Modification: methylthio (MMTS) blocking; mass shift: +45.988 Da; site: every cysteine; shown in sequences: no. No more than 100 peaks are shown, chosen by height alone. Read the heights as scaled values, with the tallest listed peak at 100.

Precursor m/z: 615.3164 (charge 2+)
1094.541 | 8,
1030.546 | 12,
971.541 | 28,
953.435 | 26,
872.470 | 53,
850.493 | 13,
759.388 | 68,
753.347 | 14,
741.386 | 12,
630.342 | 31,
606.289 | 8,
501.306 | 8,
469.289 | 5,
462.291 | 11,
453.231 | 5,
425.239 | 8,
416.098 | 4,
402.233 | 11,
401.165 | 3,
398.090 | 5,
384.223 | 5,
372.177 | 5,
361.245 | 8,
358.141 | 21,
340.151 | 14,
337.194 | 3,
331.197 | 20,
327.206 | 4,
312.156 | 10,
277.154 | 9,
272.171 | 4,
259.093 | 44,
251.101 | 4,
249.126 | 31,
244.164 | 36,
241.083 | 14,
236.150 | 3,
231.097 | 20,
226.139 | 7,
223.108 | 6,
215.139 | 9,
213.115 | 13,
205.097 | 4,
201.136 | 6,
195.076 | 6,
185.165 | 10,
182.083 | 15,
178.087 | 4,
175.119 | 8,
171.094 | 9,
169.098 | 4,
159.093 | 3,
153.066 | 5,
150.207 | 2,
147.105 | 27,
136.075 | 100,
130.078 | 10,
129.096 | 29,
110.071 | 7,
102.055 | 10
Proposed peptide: EEVIEEVASPK 99%
Modifications: none; Formula: C53H88N12O21; Calculated monoisotopic mass: 1228.6187 Da; Mass error: -0.4 ppm; Matched intensity: 44%; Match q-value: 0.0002; Residues whose order the peaks leave open: P10-K11
What each peak is: 759.388 y7, 872.470 y8, 259.093 b2, 244.164 y2, 630.342 y6, 971.541 y9, 331.197 y3, 231.097 a2, 241.083 b2-H2O, 340.151 b3-H2O, 741.386 y7-H2O, 402.233 y4, 102.055 a1, 501.306 y5, 372.177 internal-IEE, 453.231 b4-H2O, 384.223 y4-H2O

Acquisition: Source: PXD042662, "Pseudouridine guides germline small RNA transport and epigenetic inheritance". The sample comes from Arabidopsis thaliana. Sample details: extract: anti-GFP immunoprecipitation. The peptides come from proteins digested with trypsin. For these measurements the instrument was Orbitrap Exploris 480.